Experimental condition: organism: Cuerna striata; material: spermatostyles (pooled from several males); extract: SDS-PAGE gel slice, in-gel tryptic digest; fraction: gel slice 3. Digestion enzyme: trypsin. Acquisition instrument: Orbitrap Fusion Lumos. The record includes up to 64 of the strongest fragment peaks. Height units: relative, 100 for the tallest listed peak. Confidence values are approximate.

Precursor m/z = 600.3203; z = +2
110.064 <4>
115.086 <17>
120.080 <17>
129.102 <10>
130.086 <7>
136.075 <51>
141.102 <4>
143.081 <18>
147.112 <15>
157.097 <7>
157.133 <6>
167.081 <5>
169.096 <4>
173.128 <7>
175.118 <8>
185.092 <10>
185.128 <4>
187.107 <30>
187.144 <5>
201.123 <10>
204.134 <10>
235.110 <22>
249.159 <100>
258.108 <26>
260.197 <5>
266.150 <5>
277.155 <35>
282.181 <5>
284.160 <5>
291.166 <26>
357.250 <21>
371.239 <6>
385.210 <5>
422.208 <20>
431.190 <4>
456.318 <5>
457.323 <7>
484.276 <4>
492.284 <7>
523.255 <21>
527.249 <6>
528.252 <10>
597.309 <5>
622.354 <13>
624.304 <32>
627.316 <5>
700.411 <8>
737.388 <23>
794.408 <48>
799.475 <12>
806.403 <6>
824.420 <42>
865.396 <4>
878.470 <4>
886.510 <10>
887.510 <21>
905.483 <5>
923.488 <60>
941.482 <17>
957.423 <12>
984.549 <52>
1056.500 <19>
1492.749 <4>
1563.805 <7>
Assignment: YIVSLTTMSK[Carbamidomethyl], probability 50%; else YIVSLTTM[Carbamidomethyl]SK, probability 10%
Too few site-determining ions to place the modification firmly.
Identified fragments, assuming the first:
110.064 <4> "?"
115.086 <17> "?"
120.080 <17> "?"
129.102 <10> "?"
130.086 <7> "?"
136.075 <51> "imm Y"
141.102 <4> "?"
143.081 <18> "?"
147.112 <15> "?"
157.097 <7> "?"
157.133 <6> "?"
167.081 <5> "?"
169.096 <4> "?"
173.128 <7> "internal-SL-28"
175.118 <8> "?"
185.092 <10> "?"
185.128 <4> "?"
187.107 <30> "y1-17"
187.144 <5> "?"
201.123 <10> "internal-SL"
204.134 <10> "y1"
235.110 <22> "?"
249.159 <100> "a2"
258.108 <26> "?"
260.197 <5> "?"
266.150 <5> "?"
277.155 <35> "b2"
282.181 <5> "?"
284.160 <5> "?"
291.166 <26> "y2"
357.250 <21> "?"
371.239 <6> "?"
385.210 <5> "?"
422.208 <20> "y3"
431.190 <4> "?"
456.318 <5> "?"
457.323 <7> "?"
484.276 <4> "?"
492.284 <7> "?"
523.255 <21> "y4"
527.249 <6> "?"
528.252 <10> "?"
597.309 <5> "?"
622.354 <13> "?"
624.304 <32> "y5"
627.316 <5> "?"
700.411 <8> "?"
737.388 <23> "y6"
794.408 <48> "?"
799.475 <12> "?"
806.403 <6> "y7-18"
824.420 <42> "y7"
865.396 <4> "?"
878.470 <4> "?"
886.510 <10> "?"
887.510 <21> "?"
905.483 <5> "y8-18"
923.488 <60> "y8"
941.482 <17> "?"
957.423 <12> "?"
984.549 <52> "?"
1056.500 <19> "?"
1492.749 <4> "?"
1563.805 <7> "?"